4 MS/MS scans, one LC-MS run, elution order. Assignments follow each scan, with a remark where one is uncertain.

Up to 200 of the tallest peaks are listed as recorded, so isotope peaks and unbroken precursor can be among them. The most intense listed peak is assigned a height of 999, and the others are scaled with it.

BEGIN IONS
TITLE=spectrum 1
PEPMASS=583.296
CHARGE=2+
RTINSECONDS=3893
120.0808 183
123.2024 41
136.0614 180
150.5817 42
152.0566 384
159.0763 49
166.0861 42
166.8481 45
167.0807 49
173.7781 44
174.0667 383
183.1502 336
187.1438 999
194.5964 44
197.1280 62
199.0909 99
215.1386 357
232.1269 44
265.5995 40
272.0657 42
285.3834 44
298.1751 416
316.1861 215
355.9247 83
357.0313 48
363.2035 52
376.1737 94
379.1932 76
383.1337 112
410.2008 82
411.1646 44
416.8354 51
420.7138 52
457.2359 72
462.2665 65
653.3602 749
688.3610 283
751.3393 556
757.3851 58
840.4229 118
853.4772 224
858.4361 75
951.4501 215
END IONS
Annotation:
y3: 411.1646
y7: 751.3393
y7^2: 376.1737
y9: 951.4501
b2: 215.1386
b3: 316.1861
y5-H3PO4: 457.2359
y7-H3PO4: 653.3602
y9-H3PO4: 853.4772
b2-H2O: 197.1280
b3-H2O: 298.1751
a2: 187.1438
ID: TITVPVSGS[+79.9663]PK
Confidence: highly likely
Alternative assignments: TITVPVS[+79.9663]GSPK (less likely)
Positional isomers that this scan does not fully resolve.
Monoisotopic mass: 1164.5792 Da

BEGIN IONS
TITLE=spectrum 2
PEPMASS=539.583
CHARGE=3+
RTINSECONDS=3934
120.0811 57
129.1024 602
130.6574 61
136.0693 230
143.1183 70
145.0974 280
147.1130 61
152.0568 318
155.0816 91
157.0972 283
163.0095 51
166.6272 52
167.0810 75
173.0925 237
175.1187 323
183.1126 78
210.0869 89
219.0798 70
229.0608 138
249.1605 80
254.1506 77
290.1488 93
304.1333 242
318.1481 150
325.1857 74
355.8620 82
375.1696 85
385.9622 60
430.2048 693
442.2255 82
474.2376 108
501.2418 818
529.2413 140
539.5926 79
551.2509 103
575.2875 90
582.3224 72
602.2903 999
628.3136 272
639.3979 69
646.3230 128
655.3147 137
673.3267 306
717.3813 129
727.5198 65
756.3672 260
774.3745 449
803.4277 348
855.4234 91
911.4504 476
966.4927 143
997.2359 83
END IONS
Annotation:
y1: 175.1187
y2: 290.1488
b2: 157.0972
b3: 304.1333
b4: 375.1696
b5: 474.2376
b6: 575.2875
b7: 646.3230
y4-H3PO4: 430.2048
y5-H3PO4: 501.2418
y6-H3PO4: 602.2903
y7-H3PO4: 673.3267
y8-H3PO4: 774.3745
b7-CH4SO: 582.3224
b7-H2O: 628.3136
a2: 129.1024
internal TA-CO: 145.0974
internal TA-H2O: 155.0816
internal TA: 173.0925
internal M[+15.9949]A: 219.0798
internal VM[+15.9949]A: 318.1481
ID: GVM[+15.9949]AVTAVTATAAS[+79.9663]DR
Confidence: almost certain
Monoisotopic mass: 1615.7277 Da

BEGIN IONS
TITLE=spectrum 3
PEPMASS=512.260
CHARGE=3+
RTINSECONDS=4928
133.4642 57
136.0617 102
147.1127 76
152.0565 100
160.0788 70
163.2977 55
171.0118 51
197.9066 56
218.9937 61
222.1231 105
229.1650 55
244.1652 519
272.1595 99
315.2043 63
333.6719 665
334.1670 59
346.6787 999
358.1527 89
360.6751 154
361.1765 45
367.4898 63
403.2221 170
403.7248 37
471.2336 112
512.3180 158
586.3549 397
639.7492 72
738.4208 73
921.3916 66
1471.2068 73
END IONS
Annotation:
y1: 147.1127
y2: 244.1652
y3: 315.2043
y6: 586.3549
b3: 358.1527
b4: 471.2336
internal GIT: 272.1595
ID: HYGITS[+79.9663]PISLAAPK
Confidence: more likely than not
Alternative assignments: HYGIT[+79.9663]SPISLAAPK (less likely)
Positional isomers that this scan does not fully resolve.

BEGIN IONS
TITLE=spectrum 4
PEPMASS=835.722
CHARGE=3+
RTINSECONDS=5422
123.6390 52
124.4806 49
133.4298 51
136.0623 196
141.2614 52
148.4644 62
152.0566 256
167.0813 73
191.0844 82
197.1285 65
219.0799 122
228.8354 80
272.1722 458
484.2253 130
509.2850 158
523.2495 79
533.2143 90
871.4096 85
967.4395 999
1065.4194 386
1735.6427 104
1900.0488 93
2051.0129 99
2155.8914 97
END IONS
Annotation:
y2: 272.1722
y9: 1065.4194
y9^2: 533.2143
b2: 219.0799
y5-H3PO4: 509.2850
y9-H3PO4: 967.4395
b5-H2O: 484.2253
a2: 191.0844
internal PV: 197.1285
ID: SMVSPVPSPTGTISVPNSC[+57.0215]PAS[+79.9663]PR
Confidence: about even

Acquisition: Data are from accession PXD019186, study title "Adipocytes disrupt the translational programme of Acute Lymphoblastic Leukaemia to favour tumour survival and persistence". Derived from Homo sapiens. Recorded for this sample: strain: Nalm-6; material: leukaemia cells isolated from co-culture; health: acute lymphoblastic leukaemia; medium: RPMI 1640 with 10% FBS; extract: phosphopeptides (TiO2 enrichment). The peptides result from digestion with trypsin. Instrument | Q Exactive.